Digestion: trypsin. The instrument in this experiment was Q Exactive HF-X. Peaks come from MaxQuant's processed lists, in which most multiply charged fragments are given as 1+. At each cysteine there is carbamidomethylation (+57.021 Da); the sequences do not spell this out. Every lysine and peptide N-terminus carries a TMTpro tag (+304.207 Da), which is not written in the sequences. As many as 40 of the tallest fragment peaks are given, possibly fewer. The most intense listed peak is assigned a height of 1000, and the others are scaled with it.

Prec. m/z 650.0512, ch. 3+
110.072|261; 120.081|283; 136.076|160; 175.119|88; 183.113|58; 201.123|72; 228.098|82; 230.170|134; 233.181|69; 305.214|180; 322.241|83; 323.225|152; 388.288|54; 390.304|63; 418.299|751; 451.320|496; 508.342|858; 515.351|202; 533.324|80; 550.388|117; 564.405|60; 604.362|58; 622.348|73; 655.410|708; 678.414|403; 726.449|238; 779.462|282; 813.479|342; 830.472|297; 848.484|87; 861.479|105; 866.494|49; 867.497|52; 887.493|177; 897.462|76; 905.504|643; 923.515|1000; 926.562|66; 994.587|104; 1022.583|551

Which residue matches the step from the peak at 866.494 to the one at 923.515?
Spacing 57.021 -> glycine (G), residue mass 57.021.

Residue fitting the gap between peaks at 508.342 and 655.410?
Gap 147.068: phenylalanine (F), residue mass 147.068.

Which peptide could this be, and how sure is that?
* LPYTSGVISAFGK (confidence 99%)

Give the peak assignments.
F immonium = 120.081; Y immonium = 136.076; internal IS-18 = 183.113; internal IS = 201.123; intact tag = 305.214; a(1) = 390.304; b(1) = 418.299; y(1) = 451.320; y(2) = 508.342; b(2) = 515.351; y(3) = 655.410; b(3) = 678.414; y(4) = 726.449; b(4) = 779.462; y(5) = 813.479; b(5)-18 = 848.484; b(5) = 866.494; b(5) M+1 = 867.497; b(6)-18 = 905.504; b(6) = 923.515; y(6) = 926.562; a(7) = 994.587; b(7) = 1022.583

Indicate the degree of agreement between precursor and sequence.
The error is -0.4 ppm, given a calculated m/z of 650.0515.

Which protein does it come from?
ATP synthase peripheral stalk subunit OSCP, mitochondrial (ATP5PO, A0A9F2MVE1), residues 117 to 129.